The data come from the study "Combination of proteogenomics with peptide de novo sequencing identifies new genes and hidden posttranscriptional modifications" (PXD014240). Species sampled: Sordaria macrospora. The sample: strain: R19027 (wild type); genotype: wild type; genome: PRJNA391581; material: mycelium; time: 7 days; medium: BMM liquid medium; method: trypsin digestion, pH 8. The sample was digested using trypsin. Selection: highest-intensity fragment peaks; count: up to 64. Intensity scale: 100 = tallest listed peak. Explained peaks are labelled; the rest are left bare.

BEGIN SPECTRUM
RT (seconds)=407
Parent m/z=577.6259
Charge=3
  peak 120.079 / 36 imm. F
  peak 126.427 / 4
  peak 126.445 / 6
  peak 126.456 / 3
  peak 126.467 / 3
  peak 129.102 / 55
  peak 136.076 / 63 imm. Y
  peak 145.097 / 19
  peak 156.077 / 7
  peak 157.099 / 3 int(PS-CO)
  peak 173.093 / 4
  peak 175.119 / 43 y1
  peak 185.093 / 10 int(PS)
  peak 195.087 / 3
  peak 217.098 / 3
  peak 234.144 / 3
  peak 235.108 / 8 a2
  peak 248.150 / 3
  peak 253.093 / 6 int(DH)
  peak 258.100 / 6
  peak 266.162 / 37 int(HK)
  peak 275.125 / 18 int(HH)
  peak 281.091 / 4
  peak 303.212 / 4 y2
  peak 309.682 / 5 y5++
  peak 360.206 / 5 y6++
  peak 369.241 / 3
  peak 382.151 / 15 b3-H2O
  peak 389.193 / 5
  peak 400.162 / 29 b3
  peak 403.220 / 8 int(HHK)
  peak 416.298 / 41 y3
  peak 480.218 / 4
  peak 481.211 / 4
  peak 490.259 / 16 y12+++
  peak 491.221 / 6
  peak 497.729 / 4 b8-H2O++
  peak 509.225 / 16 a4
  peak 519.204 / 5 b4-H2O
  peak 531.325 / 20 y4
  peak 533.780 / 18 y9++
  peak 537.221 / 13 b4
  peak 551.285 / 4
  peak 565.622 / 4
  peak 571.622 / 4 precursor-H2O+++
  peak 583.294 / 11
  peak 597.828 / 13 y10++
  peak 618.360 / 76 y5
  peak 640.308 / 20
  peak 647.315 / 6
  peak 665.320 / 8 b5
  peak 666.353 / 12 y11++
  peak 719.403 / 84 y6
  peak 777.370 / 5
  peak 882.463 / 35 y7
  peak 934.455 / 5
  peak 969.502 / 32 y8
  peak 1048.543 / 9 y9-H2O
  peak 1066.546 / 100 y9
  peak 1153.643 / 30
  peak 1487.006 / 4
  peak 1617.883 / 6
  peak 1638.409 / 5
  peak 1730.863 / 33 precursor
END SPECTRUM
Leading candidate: FDHHKPSYTSDLKR (prob. 0.99)
Modifications: none; Molecular formula: C77H115N23O23; Mass error: +1.3 ppm; Matched intensity: 77%; Neutral mass: 1729.856 Da; Cleavage: one end was not made by the enzyme; Residues whose order the peaks leave open: F1-D2